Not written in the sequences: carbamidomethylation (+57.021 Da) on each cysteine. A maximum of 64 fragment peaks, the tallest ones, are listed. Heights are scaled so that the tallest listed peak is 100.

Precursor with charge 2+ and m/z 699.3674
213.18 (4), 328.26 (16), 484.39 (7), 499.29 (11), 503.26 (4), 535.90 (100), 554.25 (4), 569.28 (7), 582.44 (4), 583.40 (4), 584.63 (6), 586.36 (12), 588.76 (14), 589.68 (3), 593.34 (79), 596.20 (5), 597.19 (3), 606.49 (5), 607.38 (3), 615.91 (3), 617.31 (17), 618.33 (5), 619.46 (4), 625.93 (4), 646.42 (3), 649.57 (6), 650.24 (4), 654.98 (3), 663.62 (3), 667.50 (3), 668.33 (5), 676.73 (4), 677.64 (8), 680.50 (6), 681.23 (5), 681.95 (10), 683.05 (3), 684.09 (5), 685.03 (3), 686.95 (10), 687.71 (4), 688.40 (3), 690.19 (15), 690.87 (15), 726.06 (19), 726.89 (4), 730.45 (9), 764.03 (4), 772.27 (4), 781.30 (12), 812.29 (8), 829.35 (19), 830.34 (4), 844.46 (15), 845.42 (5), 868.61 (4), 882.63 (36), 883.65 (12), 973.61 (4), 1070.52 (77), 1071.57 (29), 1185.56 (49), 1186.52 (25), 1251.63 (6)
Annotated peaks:
y4: 503.26
y5 +N: 617.31
y6 +I: 730.45
y7 +N: 844.46
y8 +E: 973.61
y9 +P: 1070.52
y9^2: 535.90
y10 +D: 1185.56
y10^2: 593.34
b2 +VL: 213.18
b3 +D: 328.26
b5 +PE: 554.25
b6 +N: 668.33
b7 +I: 781.30
b11: 1251.63
b6-H2O: 650.24
prec-H2O^2: 690.19
y5 iso1: 618.33
y7 iso1: 845.42
y9 iso1: 1071.57
y10 iso1: 1186.52
Rank 1: VLDPENINENIK - 99%
Modifications: none
Elemental formula: C60H100N16O22
Monoisotopic mass: 1396.7198 Da
Explained intensity: 61%
Cleavages seen: 8 of 11
Order taken from the database: V1-L2, E9-I11

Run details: The biological source of the sample is Ceratopteris richardii. The sample: run type: fraction series; material: frond extract; extract: native extract, size exclusion chromatography. Proteins were subjected to digestion with trypsin. Note that the instrument was Orbitrap Fusion. Expect fragment mass errors of up to 0.5 m/z.